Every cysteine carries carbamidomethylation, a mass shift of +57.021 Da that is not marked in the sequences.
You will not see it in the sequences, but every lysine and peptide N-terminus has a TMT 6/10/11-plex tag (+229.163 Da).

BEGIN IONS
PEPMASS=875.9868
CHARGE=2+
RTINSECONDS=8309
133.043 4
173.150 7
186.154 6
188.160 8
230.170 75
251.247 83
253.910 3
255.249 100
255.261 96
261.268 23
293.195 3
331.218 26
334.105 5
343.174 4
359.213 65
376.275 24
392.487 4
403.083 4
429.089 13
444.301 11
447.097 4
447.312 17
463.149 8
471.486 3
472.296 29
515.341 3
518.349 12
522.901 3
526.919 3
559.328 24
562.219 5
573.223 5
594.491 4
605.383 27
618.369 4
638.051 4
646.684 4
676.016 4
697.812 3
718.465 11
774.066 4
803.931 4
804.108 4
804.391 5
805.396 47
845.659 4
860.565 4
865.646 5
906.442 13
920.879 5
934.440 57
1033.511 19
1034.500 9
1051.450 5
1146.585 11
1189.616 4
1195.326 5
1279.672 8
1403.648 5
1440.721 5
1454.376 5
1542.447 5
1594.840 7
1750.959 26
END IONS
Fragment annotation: 230.170 is tag ion | 359.213 is b(1) | 934.440 is b(6) | 805.396 is b(5) | 472.296 is b(2) | 605.383 is y(4) | 331.218 is a(1) | 1750.959 is prec | 559.328 is b(3) | 376.275 is y(1) | 1033.511 is b(7) | 447.312 is y(2) | 906.442 is a(6) | 518.349 is y(3) | 1146.585 is b(8) | 718.465 is y(5) | 444.301 is a(2) | 463.149 is internal SMDE | 1279.672 is y(10) | 334.105 is internal SMD
Peptide candidates:
* EISMDEVISAAK (very strong)
Mods: only the fixed ones; Formula: C70[13C]8H133N15[15N]2O25S; Precursor mass error: +0.1 ppm; Share of listed intensity explained: 51%; Cleavages seen: 10 of 11; Observed mass: 1749.959 Da; Order not fixed by the main ion series: M4-D5

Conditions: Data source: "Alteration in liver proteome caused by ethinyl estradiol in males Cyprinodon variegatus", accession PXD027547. The material is from Cyprinodon variegatus. Sample details: run type: fraction series; material: liver; sex: male; TMT mix: 5 ethinyl estradiol 100 ng/L pools and 5 solvent control (DMSO) pools; time: 7 days exposure. Digestion protease: trypsin. Mass spectrometer used: LTQ Orbitrap Elite.